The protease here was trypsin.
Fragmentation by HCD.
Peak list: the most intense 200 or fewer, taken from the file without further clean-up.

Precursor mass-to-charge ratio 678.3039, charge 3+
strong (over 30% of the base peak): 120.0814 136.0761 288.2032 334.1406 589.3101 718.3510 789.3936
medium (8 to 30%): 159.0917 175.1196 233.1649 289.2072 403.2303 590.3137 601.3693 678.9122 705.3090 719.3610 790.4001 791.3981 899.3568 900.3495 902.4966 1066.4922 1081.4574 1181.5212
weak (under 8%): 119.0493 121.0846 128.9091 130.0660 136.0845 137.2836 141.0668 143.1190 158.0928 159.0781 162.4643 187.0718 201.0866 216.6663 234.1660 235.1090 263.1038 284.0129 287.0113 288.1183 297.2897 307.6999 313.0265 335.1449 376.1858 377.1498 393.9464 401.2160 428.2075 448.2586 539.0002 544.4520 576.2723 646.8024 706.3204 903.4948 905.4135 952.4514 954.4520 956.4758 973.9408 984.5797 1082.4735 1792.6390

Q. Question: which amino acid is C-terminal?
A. The residue is arginine (R).

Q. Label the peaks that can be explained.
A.
y(1)	175.1196
y(2)	288.2032
y(3)	403.2303
y(4)	589.3101
y(5)	718.3510
y(6)	789.3936
y(7)	952.4514
y(8)	1066.4922
y(9)	1181.5212
b(2)	187.0718
b(3)	334.1406
b(5)	576.2723
b(6)	705.3090
b(9)	1081.4574
y(1)-NH3	158.0928
a(2)	159.0781
internal AE	201.0866
internal YA	235.1090
internal DF	263.1038
internal DFI	376.1858
F immonium	120.0814
Y immonium	136.0761
W immonium	159.0917
F immonium+i	121.0846
y(2)+i	289.2072
b(3)+i	335.1449
y(4)+i	590.3137
y(5)+i	719.3610
y(6)+i	790.4001
y(6)+2i	791.3981

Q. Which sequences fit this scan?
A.
#1 ADFIEEFDNYAEWDLR [confident]

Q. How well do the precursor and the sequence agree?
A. The computed m/z is 678.3023; the error is therefore +2.4 ppm.

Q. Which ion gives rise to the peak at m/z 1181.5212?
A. m/z 1181.5212 represents y(9), namely the last 9 residues (DNYAEWDLR), charge 1+.

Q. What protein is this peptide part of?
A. Transcriptional adapter 2-alpha (TADA2A, O75478), residues 173 to 188.

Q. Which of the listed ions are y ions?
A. y1, y2, y3, y4, y5, y6, y7, y8 and y9.